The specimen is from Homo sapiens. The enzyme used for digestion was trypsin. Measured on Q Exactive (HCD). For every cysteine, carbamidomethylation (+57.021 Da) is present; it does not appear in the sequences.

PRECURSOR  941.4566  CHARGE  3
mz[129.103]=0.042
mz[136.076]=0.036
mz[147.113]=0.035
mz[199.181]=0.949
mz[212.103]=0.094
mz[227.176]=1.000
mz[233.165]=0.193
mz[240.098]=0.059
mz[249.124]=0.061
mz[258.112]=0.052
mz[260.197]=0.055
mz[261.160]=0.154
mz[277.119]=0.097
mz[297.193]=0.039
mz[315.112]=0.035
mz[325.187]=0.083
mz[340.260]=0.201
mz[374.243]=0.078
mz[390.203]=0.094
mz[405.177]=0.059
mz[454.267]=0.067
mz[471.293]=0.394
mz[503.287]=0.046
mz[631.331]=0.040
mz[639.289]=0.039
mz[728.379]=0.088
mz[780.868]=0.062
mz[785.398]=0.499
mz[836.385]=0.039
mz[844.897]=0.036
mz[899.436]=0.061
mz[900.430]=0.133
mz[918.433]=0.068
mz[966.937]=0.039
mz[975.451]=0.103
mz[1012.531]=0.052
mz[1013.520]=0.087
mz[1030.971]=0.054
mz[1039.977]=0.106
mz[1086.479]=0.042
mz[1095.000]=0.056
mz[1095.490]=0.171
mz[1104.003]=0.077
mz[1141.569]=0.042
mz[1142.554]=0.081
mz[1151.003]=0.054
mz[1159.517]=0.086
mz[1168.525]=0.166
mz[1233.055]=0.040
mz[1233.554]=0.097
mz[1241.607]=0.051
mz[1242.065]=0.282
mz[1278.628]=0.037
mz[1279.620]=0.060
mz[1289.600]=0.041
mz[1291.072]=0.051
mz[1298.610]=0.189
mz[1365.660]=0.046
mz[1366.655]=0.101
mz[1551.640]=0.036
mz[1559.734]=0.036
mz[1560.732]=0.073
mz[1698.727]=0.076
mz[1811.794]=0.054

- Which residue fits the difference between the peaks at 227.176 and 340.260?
  Peak-to-peak difference 113.084; matches leucine or isoleucine (L/I), residue mass 113.084.

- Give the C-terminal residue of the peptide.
  K, that is, lysine.

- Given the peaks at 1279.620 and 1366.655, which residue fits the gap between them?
  The match is serine (S): gap 87.035, residue mass 87.032.

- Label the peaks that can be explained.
  m/z 227.18: b2
m/z 199.18: a2
m/z 785.40: y7
m/z 471.29: y4
m/z 1242.07: y21²⁺
m/z 340.26: b3
m/z 233.17: internal IF-CO
m/z 1298.61: y22²⁺
m/z 1095.49: y19-NH3²⁺
m/z 1168.53: y20²⁺
m/z 261.16: internal IF
m/z 900.43: y8
m/z 1039.98: y18²⁺
m/z 975.45: y17²⁺
m/z 1366.66: y12
m/z 1233.55: y21-NH3²⁺
m/z 277.12: internal FE
m/z 390.20: internal IFE
m/z 212.10: internal PN
m/z 728.38: y6
m/z 1013.52: y9
m/z 1159.52: y20-H2O²⁺
m/z 325.19: internal PNL
m/z 1142.55: y10
m/z 374.24: y3
m/z 1104.00: y19²⁺
m/z 1560.73: y14
m/z 918.43: y16²⁺
m/z 454.27: y4-NH3
m/z 780.87: y14²⁺
m/z 249.12: internal FE-CO
m/z 1279.62: y11
m/z 405.18: internal FEQ
m/z 1095.00: y19-H2O²⁺
m/z 260.20: y2
m/z 1030.97: y18-H2O²⁺
m/z 503.29: internal IIFE
m/z 129.10: y1-H2O
m/z 1289.60: y22-H2O²⁺
m/z 631.33: y5
m/z 1233.06: y21-H2O²⁺
m/z 966.94: y17-NH3²⁺
m/z 836.39: y15-NH3²⁺
m/z 844.90: y15²⁺
m/z 147.11: y1
m/z 315.11: internal GPC

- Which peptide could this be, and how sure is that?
  IIIFEQENFQGHSHELN[+0.9840]GPCPNLK (prob. 0.98)

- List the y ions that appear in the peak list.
  y1, y2, y3, y4, y5, y6, y7, y8, y9, y10, y11, y12, y14, y15, y16, y17, y18, y19, y20, y21 and y22.

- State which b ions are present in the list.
  b2 and b3.

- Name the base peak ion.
  The ion observed at m/z 227.176 is b2. It represents the first 2 residues (II), charge 1+.

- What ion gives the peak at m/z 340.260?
  m/z 340.260 = b3; the first 3 residues (III), charge 1+.